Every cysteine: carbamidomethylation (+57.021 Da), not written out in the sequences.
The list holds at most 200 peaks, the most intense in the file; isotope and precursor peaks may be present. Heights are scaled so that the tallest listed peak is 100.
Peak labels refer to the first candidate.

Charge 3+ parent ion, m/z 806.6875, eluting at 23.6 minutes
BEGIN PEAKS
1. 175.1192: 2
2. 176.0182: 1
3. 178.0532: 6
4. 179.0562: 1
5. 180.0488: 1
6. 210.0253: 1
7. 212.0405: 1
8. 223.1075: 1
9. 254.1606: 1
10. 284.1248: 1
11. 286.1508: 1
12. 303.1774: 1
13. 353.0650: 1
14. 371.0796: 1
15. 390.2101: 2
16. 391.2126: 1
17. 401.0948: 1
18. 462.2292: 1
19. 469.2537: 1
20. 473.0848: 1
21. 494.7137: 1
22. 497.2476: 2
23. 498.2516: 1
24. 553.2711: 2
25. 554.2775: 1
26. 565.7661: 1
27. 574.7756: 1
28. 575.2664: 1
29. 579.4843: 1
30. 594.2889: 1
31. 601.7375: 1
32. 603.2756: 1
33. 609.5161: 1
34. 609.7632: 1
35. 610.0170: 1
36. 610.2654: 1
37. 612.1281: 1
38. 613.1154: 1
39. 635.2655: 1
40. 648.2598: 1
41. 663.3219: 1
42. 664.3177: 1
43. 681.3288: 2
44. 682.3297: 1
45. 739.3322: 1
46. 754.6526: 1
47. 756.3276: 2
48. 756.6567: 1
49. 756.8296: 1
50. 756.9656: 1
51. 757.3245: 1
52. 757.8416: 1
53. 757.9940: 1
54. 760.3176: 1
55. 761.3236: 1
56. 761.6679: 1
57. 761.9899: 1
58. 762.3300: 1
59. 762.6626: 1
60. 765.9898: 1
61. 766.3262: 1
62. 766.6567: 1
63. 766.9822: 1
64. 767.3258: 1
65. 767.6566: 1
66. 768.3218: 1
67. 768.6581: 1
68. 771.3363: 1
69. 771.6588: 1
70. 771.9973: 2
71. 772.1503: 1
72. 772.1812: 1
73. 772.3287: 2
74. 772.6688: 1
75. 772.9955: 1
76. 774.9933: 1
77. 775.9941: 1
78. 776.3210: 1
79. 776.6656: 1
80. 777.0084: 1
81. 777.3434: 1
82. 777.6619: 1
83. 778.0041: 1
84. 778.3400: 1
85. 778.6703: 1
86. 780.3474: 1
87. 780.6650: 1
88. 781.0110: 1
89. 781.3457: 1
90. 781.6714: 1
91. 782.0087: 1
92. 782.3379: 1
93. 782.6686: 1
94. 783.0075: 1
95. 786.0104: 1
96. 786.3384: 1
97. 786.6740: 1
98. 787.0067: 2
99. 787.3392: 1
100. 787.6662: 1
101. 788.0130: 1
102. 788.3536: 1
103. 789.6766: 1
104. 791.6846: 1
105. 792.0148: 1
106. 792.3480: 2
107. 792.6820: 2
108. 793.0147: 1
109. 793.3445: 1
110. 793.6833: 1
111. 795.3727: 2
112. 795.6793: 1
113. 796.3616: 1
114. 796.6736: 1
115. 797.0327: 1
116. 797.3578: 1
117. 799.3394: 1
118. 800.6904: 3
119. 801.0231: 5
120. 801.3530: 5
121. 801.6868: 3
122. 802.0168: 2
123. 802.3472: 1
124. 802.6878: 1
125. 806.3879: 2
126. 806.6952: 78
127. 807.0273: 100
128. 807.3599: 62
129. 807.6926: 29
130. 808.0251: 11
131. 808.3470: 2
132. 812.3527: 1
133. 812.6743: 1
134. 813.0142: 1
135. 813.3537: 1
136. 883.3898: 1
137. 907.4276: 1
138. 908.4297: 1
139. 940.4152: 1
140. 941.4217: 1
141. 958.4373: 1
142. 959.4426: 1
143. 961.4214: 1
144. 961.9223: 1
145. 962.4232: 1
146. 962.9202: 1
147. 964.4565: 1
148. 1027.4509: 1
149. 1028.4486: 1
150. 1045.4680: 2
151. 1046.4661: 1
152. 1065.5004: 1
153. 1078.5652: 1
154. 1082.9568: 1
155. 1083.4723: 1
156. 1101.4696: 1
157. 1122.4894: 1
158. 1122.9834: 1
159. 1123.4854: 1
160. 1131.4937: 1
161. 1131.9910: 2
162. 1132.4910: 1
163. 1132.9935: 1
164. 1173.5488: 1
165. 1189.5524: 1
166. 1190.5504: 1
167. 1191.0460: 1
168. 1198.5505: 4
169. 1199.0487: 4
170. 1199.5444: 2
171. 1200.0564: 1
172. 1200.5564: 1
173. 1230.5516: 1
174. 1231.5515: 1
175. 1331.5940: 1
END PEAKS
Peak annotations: nothing assigned
Top candidate: no confident match
Measured neutral mass: 2417.041 Da

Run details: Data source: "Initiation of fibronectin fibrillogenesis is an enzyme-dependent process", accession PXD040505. The sample is from Homo sapiens. For digestion, trypsin was used. Fragmentation type: HCD.